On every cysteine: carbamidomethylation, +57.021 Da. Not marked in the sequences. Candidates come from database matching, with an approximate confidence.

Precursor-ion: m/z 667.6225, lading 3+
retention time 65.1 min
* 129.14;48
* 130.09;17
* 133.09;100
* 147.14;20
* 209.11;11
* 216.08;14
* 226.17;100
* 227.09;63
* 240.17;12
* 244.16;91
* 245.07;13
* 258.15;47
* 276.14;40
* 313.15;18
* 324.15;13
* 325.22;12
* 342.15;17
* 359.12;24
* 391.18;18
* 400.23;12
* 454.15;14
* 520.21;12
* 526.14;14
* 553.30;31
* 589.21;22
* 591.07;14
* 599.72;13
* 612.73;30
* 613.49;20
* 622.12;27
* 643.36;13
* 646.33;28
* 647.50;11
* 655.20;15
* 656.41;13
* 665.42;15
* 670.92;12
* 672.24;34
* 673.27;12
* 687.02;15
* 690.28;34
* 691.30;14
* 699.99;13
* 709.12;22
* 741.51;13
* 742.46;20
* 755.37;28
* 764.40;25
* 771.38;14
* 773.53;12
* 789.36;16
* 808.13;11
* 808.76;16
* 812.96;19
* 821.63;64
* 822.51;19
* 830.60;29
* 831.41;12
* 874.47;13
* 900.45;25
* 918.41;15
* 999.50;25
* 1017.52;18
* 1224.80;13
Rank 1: DQDQSSPKVEVTS[Phospho]EDEK (prob. 90%) / DQDQSSPKVEVT[Phospho]SEDEK (prob. 10%)
Theoretical neutral mass: 1999.8259 Da | Explained intensity: 44% | Bond coverage: 7 of 16 | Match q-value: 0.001 | Order not fixed by the main ion series: D1-Q2, Q4-S6, P7-S13
Peak assignments for the first candidate:
147.14  y1 +K
276.14  y2 +E
391.18  y3 +D
520.21  y4 +E
670.92  y11++
821.63  y14++ +QSS
244.16  b2 +DQ
359.12  b3 +D
741.51  b13++
129.14  y1-H2O
589.21  y5-H3PO4
690.28  y6-H3PO4
789.36  y7-H3PO4
918.41  y8-H3PO4
1017.52  y9-H3PO4
665.42  y12-H3PO4++
709.12  y13-H3PO4++
830.60  y15-H3PO4++
226.17  b2-H2O
342.15  b3-NH3
216.08  a2
622.12  y10++ or y11-H3PO4++
691.30  y6-H3PO4 isotope

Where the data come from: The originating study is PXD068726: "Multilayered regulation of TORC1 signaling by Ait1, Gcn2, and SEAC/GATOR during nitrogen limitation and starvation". organism=Saccharomyces cerevisiae. Proteins reduced/alkylated (TCEP, iodoacetamide), digested with LysC then trypsin, C18 desalted, phosphopeptides enriched with Ti(IV)-IMAC (flow-through kept for total protein); label-free LC-MS/MS on Orbitrap Fusion Lumos. Protease used: trypsin. Acquired on Orbitrap Fusion Lumos. Fragments were measured at unit resolution, so match them within 0.5 m/z.